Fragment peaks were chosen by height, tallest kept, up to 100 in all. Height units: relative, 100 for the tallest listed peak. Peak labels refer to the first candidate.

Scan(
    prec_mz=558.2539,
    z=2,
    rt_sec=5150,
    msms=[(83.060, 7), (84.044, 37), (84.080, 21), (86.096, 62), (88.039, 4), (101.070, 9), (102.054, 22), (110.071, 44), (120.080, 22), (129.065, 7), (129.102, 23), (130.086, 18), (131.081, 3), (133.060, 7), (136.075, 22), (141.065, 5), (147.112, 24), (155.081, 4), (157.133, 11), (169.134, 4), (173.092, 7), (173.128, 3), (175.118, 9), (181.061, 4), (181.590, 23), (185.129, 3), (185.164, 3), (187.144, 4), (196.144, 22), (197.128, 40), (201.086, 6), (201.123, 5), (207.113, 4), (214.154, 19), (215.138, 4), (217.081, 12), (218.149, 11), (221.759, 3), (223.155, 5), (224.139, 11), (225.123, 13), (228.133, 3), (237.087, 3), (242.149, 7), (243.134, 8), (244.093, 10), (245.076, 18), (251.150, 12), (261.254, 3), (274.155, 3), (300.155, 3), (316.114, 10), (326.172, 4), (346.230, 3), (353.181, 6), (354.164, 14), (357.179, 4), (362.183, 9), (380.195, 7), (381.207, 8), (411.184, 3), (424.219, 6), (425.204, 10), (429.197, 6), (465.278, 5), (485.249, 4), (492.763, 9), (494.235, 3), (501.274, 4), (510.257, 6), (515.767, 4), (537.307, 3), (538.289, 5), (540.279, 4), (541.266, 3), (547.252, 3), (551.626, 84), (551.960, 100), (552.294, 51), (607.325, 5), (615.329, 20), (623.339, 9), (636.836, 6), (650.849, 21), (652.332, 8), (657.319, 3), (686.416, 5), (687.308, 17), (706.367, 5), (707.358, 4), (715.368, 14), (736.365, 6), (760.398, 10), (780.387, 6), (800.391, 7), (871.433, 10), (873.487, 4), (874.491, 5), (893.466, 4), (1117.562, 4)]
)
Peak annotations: 175.12 -> y1 +R, 485.25 -> y3 +YF, 687.31 -> y5 +SD, 800.39 -> y6 +I, 871.43 -> y7 +A, 245.08 -> b2 +DE, 316.11 -> b3 +A, 429.20 -> b4 +I, 411.18 -> b4-H2O, 88.04 -> a1, 217.08 -> a2, 84.04 -> imm. E-H2O, 86.10 -> imm. L/I, 102.05 -> imm. E, 120.08 -> imm. F, 136.08 -> imm. Y
Sequence: DEAISDYFR, tentative
Observed mass: 1114.493 Da

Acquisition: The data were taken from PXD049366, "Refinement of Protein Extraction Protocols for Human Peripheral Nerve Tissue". The sample is from Homo sapiens. Sample details: material: sural nerve tissue, fresh frozen; extract: RIPA buffer then 8 M urea, Bullet Blender; dose: 10000 µg tissue. Proteins were proteolysed with trypsin. Spectra were acquired by HCD fragmentation; the instrument was Orbitrap Eclipse.